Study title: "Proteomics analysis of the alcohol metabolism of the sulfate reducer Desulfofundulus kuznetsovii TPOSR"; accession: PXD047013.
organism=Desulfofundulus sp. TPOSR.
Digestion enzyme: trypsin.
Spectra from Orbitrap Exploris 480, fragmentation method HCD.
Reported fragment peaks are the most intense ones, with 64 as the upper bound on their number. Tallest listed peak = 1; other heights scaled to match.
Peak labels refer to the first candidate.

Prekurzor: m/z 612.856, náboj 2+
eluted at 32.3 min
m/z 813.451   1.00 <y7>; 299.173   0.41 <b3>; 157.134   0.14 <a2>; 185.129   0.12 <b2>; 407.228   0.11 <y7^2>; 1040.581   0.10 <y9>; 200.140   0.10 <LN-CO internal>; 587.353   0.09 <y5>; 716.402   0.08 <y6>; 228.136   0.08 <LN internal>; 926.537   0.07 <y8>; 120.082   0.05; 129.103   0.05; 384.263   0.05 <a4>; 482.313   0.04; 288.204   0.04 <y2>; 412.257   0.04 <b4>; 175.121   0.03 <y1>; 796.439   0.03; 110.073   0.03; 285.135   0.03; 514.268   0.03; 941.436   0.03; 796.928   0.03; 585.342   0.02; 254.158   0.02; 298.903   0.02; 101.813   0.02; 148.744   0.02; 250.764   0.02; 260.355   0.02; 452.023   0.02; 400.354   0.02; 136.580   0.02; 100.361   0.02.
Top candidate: ALNLPEGIEIR (prob. 0.99)
Monoisotopic mass: 1223.6874 Da; Intensity explained: 82%; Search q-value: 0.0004; Measured neutral mass: 1223.697 Da